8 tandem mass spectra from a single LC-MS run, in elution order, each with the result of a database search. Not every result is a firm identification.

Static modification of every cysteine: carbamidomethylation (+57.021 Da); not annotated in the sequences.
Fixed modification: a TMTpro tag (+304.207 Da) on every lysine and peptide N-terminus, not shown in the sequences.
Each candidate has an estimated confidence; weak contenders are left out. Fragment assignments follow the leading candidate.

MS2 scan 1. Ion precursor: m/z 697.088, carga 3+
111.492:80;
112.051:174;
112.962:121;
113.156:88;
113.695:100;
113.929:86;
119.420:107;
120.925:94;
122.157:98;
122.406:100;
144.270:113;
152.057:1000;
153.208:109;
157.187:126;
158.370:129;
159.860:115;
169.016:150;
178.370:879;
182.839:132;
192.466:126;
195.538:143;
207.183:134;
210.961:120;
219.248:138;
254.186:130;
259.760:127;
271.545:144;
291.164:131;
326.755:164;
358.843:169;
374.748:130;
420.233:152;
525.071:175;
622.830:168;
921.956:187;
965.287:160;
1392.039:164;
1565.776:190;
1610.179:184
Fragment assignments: no assignments
Putative peptide: unknown

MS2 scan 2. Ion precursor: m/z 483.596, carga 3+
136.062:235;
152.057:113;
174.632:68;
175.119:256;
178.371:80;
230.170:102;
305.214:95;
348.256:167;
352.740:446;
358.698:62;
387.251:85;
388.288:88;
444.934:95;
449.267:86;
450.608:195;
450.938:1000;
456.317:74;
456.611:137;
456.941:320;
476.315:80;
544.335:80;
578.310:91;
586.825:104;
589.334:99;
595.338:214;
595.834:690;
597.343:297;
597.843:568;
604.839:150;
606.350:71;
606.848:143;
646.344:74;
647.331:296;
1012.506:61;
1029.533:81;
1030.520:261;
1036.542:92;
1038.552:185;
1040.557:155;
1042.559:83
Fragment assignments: 175.119 is y1+ +R | 352.740 is y3++ +PK | 1029.533 is y6+ +TGS(ph) | 578.310 is b3+ +DTG | 387.251 is y4-H3PO4++ | 1012.506 is y6-NH3+ | 647.331 is b4-H3PO4+ | 450.938 is prec-H3PO4+++ | 305.214 is cleaved tag
Putative peptide: DTGS(ph)PKR [0.50]

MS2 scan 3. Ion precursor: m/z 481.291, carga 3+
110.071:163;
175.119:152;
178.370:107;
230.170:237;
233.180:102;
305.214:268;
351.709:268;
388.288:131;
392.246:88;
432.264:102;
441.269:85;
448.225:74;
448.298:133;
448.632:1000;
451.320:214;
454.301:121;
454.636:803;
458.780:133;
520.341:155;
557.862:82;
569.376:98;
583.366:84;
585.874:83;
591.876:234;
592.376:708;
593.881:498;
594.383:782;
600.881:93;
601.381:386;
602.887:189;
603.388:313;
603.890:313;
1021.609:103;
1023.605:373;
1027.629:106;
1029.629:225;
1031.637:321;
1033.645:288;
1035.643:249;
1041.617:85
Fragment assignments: no assignments
Putative peptide: no peptide assigned

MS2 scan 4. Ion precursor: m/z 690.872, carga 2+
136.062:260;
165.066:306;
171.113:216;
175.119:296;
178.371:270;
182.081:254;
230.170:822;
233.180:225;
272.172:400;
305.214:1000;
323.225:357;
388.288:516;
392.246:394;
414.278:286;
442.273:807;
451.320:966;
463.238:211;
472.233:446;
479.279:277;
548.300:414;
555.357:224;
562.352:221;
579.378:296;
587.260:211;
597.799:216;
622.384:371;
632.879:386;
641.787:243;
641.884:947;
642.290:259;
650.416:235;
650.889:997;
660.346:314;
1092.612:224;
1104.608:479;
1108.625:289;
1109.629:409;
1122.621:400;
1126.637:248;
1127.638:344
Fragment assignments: 451.320 is y1+ +K | 579.378 is y2+ +Q | 650.416 is y3+ +A | 392.246 is b1+ +S | 479.279 is b2+ +S | 562.352 is y2-NH3+ | 641.884 is prec-H3PO4++ | 305.214 is cleaved tag
Putative peptide: SSAT(ph)AQK [0.65]

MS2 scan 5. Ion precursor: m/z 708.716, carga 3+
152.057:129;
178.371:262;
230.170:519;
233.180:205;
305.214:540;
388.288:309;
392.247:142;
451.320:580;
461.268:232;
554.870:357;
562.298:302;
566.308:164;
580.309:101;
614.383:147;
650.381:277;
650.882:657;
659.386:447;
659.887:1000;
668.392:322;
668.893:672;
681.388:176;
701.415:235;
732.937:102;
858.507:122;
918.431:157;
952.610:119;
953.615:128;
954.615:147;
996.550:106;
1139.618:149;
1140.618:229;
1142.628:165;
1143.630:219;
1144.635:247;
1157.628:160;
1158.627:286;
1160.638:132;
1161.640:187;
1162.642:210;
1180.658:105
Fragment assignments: 451.320 is y1+ +K | 554.870 is y4++ +PQK | 732.937 is y8++ | 562.298 is b3-H3PO4+ | 918.431 is b7-H3PO4+ | 305.214 is cleaved tag
Putative peptide: MGS(ph)PGSDPQKK [0.60] or MGSPGS(ph)DPQKK [0.10]

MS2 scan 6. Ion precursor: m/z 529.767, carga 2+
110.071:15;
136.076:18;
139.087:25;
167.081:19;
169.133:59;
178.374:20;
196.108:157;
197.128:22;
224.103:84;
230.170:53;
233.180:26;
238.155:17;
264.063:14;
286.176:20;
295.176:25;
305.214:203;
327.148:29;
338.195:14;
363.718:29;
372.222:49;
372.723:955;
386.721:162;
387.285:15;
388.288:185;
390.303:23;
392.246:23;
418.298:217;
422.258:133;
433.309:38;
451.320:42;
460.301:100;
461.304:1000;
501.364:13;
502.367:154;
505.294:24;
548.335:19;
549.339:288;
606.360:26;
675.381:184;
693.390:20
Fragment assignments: 286.176 is y3+ +PVA | 418.298 is b1+ +L | 549.339 is b2+ +M | 606.360 is b3+ +G | 675.381 is b4-H3PO4+ | 390.303 is a1+ | 305.214 is cleaved tag
Putative peptide: LMGS(ph)PVA [0.50]

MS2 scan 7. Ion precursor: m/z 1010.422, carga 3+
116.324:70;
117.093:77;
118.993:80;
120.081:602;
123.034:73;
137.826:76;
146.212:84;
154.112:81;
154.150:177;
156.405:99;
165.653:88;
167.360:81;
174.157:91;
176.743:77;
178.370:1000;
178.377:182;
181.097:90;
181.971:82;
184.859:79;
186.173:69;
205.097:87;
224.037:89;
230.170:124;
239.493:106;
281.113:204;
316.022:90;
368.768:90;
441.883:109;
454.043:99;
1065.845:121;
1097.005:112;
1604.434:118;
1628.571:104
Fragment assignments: no assignments
Putative peptide: no reliable match

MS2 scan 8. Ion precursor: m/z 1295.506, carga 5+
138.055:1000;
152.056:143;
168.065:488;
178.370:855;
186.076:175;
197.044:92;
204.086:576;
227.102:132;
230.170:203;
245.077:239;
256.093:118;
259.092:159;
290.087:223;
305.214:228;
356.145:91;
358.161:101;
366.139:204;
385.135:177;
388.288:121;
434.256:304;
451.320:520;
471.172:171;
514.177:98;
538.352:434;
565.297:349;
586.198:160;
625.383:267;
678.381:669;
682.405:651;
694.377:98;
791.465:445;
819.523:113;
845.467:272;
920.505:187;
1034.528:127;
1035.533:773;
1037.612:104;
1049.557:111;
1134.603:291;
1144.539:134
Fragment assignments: no assignments
Putative peptide: unidentified

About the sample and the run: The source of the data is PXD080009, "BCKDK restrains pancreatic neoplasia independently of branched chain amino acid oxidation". In terms of species, the sample is from Mus musculus. The sample: material: pancreas tissue; extract: phosphopeptide enrichment (Fe-NTA). enzyme=trypsin. Spectra were recorded on Orbitrap Fusion Lumos using HCD fragmentation.